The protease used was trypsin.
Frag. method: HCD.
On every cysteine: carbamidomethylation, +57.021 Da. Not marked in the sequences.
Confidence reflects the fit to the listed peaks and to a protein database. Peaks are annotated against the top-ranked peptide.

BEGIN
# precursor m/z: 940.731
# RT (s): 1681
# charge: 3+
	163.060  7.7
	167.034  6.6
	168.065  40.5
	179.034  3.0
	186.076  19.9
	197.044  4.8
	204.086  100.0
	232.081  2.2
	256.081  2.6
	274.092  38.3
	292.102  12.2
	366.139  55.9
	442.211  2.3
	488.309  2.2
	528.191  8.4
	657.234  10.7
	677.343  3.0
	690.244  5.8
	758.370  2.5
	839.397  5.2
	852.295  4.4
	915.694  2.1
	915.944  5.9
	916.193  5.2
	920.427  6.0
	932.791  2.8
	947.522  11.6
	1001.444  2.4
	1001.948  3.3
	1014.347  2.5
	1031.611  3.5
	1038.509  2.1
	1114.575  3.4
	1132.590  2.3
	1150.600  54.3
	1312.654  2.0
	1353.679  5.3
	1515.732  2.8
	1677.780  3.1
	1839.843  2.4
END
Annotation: no ion series assigned
Match: no peptide assigned
Precursor neutral mass: 2819.171 Da